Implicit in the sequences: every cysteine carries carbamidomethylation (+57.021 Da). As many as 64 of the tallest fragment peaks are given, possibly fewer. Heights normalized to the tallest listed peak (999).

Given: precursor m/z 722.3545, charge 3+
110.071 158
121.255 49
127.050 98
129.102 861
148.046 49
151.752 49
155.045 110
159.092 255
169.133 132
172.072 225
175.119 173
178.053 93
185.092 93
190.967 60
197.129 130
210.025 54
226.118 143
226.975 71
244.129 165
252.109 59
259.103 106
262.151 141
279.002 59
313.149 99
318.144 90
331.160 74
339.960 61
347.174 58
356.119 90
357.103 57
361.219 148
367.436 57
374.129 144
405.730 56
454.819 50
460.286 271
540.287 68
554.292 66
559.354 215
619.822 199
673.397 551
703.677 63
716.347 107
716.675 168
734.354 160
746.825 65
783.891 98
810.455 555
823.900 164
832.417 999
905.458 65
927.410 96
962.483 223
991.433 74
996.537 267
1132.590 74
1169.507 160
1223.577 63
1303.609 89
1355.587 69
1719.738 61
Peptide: GNSDKPVNDNQWHNVVVSR - very high, 99%
Formula: C91H141N31O31 | Theoretical neutral mass: 2164.0410 Da | Bonds covered: 15 of 18 | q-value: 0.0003 | Order not fixed by the main ion series: G1-N2, N8-D9, N10-Q11
What each peak is:
110.071 158 immonium H
121.255 49 unassigned
127.050 98 unassigned
129.102 861 unassigned
148.046 49 unassigned
151.752 49 unassigned
155.045 110 b(2)-NH3
159.092 255 immonium W
169.133 132 internal PV-CO
172.072 225 b(2)
175.119 173 y(1)
178.053 93 unassigned
185.092 93 unassigned
190.967 60 unassigned
197.129 130 internal PV
210.025 54 unassigned
226.118 143 unassigned
226.975 71 unassigned
244.129 165 internal DK
252.109 59 internal HN
259.103 106 b(3)
262.151 141 y(2)
279.002 59 unassigned
313.149 99 internal SDK-H2O
318.144 90 unassigned
331.160 74 internal SDK
339.960 61 unassigned
347.174 58 unassigned
356.119 90 b(4)-H2O
357.103 57 b(4)-NH3
361.219 148 y(3)
367.436 57 unassigned
374.129 144 b(4)
405.730 56 y(7)++
454.819 50 unassigned
460.286 271 y(4)
540.287 68 unassigned
554.292 66 y(9)-NH3++
559.354 215 y(5)
619.822 199 y(10)++
673.397 551 y(6)
703.677 63 unassigned
716.347 107 parent-H2O+++
716.675 168 parent-NH3+++
734.354 160 y(12)++
746.825 65 b(13)++
783.891 98 y(13)++
810.455 555 y(7)
823.900 164 y(14)-NH3++
832.417 999 y(14)++
905.458 65 unassigned
927.410 96 b(9)
962.483 223 unassigned
991.433 74 unassigned
996.537 267 y(8)
1132.590 74 unassigned
1169.507 160 b(11)
1223.577 63 unassigned
1303.609 89 unassigned
1355.587 69 b(12)
1719.738 61 unassigned

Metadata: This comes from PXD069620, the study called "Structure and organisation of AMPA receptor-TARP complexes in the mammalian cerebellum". The analysed material came from Sus scrofa domesticus. Synaptosomes were solubilised in digitonin or LMNG, with optional anti-GluA2 pre-depletion, then GluA4 complexes were purified by nanobody. Eluates were reduced, alkylated and trypsin-digested, then desalted on stage tips. Nano-LC C18 Q Exactive Plus DDA top15; MaxQuant LFQ/iBAQ. The protease used was trypsin. These are HCD spectra acquired on Q Exactive Plus.